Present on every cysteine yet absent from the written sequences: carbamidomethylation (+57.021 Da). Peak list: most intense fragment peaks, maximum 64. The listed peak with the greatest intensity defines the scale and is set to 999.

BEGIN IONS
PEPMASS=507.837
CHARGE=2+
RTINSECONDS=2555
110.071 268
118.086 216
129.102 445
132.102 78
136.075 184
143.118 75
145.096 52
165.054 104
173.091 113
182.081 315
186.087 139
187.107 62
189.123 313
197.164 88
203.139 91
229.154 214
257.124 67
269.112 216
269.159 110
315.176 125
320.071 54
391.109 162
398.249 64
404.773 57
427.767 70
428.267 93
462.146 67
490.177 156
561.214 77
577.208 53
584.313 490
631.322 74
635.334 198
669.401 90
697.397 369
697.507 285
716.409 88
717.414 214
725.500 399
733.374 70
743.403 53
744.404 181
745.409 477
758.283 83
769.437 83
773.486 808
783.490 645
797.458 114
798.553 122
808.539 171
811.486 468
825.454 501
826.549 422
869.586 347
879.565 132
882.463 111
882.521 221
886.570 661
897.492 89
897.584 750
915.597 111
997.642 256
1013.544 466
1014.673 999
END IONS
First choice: KITRLITAV, 99%
Monoisotopic mass: 1013.6597 Da
Explained intensity: 31%
Bonds covered: 5 of 8
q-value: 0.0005
From protein: Protein transport protein Sec31A (SEC31A, O94979)
Location: 624-632
Order taken from the database: T3-I6
Identified fragments: 118.086 [y1+]; 189.123 [y2+]; 404.773 [b7-H2O++]; 697.507 [a6+]; 725.500 [b6+]; 773.486 [y7+]; 798.553 [a7+]; 808.539 [b7-H2O+]; 826.549 [b7+]; 869.586 [a8+]; 886.570 [y8+]; 897.584 [b8+]

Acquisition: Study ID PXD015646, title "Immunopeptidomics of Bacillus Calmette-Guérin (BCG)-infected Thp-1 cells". Experimental condition: organism: Homo sapiens infected with Mycobacterium bovis BCG; strain: THP-1; material: macrophage-like cells (PMA-differentiated); treatment: infection with BCG-GFP; extract: HLA class I-bound peptides (W6/32 immunoprecipitation); fraction: pooled odd HPLC fractions. Take into account that no protease digestion was applied to these peptides. What were the spectra measured on? Orbitrap Fusion Lumos.